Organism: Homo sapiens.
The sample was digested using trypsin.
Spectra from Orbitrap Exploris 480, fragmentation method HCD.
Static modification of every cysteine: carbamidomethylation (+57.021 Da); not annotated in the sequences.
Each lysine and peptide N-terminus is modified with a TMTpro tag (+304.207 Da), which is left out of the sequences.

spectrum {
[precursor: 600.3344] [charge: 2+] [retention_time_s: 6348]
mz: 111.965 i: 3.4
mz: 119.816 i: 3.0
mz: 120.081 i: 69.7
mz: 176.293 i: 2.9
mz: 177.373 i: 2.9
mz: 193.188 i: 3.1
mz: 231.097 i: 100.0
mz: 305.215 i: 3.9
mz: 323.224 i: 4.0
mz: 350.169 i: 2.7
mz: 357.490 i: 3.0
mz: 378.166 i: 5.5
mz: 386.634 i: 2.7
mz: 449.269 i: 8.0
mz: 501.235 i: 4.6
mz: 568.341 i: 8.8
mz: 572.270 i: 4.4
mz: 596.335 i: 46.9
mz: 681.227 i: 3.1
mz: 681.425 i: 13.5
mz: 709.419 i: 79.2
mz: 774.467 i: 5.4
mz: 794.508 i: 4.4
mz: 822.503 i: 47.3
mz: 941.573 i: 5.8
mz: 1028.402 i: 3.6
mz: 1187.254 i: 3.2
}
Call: SGFLLFPD - confident, 98%
Modified residues: only the fixed ones
Error: -1.3 ppm
Share of listed intensity explained: 87%
Cleavages seen: 5 of 7
Matched peaks: 231.097 (y2), 378.166 (y3), 449.269 (b2), 596.335 (b3), 709.419 (b4), 822.503 (b5), 568.341 (a3), 681.425 (a4), 794.508 (a5), 120.081 (imm(F)), 305.215 (intact tag)